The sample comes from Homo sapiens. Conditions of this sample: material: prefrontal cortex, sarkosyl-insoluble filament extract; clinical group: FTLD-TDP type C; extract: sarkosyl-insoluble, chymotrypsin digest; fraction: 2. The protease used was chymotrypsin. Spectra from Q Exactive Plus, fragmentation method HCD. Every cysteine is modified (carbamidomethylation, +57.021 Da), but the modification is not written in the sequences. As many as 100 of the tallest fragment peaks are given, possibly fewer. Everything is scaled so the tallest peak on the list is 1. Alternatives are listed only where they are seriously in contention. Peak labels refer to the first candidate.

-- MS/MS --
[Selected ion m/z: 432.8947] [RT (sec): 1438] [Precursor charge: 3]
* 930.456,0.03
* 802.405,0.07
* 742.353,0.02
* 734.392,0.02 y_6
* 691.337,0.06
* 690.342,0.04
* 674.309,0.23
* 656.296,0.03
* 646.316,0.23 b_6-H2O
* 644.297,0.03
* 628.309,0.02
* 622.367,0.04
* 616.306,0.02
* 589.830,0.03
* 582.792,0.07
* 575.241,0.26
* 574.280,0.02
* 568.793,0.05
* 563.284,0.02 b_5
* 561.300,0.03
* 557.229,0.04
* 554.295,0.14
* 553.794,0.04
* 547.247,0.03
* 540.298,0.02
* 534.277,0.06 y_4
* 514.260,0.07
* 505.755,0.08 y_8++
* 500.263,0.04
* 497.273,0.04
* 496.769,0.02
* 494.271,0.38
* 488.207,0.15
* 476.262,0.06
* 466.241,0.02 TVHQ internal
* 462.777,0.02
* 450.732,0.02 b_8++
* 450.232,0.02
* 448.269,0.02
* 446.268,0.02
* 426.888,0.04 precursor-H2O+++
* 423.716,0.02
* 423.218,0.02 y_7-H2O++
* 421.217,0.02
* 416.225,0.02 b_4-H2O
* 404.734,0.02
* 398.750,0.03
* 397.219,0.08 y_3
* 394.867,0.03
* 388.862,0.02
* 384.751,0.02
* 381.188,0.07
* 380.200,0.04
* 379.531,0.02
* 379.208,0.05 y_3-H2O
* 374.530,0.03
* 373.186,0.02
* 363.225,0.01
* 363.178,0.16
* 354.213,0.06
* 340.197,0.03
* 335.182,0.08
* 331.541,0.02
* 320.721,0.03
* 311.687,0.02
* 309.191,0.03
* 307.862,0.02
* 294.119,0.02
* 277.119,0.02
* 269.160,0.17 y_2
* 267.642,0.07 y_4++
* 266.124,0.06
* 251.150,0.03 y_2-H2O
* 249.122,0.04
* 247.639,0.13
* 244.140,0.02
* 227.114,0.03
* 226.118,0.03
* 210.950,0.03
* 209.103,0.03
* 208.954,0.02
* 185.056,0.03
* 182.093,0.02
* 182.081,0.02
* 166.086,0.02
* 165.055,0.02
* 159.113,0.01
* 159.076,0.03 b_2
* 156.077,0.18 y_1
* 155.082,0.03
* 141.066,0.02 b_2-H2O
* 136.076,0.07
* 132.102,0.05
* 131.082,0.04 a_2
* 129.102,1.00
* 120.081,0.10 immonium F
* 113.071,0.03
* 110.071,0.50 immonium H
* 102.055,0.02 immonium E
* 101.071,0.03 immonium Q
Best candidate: GTKFETVHQIH (confidence 0.99)
Elemental formula: C58H89N17O17 | Error: +0.0 ppm | Bond coverage: 7 of 10 | From protein: 55 kDa erythrocyte membrane protein (MPP1, Q00013) | Location: 360-370 | Observed mass: 1295.662 Da | Termini: one end was not made by the enzyme